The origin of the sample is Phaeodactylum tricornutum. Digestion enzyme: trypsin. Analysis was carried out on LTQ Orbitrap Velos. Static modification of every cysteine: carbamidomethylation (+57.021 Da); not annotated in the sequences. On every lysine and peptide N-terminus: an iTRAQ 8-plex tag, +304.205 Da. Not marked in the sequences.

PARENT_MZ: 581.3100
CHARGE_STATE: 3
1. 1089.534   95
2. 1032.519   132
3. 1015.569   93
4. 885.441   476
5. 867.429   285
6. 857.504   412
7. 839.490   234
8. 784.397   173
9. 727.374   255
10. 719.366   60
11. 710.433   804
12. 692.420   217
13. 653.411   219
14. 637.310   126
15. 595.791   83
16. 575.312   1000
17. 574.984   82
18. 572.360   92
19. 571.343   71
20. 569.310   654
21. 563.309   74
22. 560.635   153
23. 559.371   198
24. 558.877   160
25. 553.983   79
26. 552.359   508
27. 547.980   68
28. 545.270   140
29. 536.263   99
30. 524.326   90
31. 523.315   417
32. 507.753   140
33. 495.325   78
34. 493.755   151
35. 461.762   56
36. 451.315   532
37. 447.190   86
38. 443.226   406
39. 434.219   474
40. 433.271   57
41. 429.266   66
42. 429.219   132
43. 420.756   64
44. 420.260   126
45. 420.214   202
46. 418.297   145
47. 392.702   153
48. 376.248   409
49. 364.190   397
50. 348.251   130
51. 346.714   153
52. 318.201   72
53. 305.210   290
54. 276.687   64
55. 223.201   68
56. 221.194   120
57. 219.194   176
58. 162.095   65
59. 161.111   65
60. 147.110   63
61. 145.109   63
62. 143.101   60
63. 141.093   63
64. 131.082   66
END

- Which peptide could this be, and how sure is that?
  AGFM(ox)GTFGTTK
Confidence in the match: fairly confident
Runners-up: none in contention

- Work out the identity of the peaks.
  {"y(2)++": 276.687, "intact tag": 305.210, "y(3)-H2O++": 318.201, "y(4)-H2O++": 346.714, "a(1)+": 348.251, "b(1)+": 376.248, "b(2)+": 433.271, "y(1)+": 451.315, "y(2)+": 552.359, "p-H2O+++": 575.312, "y(3)+": 653.411, "y(4)-H2O+": 692.420, "y(4)+": 710.433, "b(4)+": 727.374, "b(5)+": 784.397, "y(5)-H2O+": 839.490, "y(5)+": 857.504, "b(6)-H2O+": 867.429, "b(6)+": 885.441, "y(7)+": 1015.569, "b(7)+": 1032.519, "b(8)+": 1089.534}

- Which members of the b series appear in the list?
  b1, b2, b4, b5, b6, b7 and b8.

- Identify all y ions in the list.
  y1, y2, y3, y4, y5 and y7.

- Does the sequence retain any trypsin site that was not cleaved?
  Missed sites: 0.

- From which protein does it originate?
  SET domain-containing protein (PTTT1_LOCUS1193, A0A8J9SD01), residues 287 to 297.